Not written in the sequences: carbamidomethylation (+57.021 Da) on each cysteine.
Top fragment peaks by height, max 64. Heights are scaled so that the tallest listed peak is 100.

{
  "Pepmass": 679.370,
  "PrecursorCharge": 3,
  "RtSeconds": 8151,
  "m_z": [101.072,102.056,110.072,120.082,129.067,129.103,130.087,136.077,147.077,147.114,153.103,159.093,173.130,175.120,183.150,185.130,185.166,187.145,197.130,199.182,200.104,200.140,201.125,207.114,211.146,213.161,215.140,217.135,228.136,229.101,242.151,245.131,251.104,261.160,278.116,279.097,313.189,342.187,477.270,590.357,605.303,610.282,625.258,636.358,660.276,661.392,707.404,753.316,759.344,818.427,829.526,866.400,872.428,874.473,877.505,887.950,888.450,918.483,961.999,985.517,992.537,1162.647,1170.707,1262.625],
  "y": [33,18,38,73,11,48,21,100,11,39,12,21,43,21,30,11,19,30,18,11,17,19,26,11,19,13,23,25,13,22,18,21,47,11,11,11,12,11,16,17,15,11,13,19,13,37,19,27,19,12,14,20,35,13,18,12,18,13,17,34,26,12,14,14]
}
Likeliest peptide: EGHDSVQIPMILQITNIK - fairly high, 90%
Bonds covered: 6 of 17; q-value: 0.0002; Protein match: Replication protein A subunit (RFA1, Q5ACX4); Position in protein: 18-35; Stretches of unproven order: G2-V6, P9-I11, L12-I17
Labelled peaks:
mz,ion
129.103,y1-H2O
147.114,y1
110.072,immonium H
101.072,immonium Q
753.316,b7
130.087,y1-NH3
866.400,b8
636.358,y17+++
102.056,a1
1170.707,y10
829.526,y7
625.258,b6

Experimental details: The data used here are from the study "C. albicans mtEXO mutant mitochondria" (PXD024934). Sampled organism(s): Candida albicans. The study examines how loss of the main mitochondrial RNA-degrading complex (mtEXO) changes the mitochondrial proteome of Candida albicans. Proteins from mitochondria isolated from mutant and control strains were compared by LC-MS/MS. Experimental condition: material: isolated mitochondria; extract: FASP trypsin digest. Digestion protease: trypsin. Which instrument and fragmentation? LTQ Orbitrap Elite and HCD.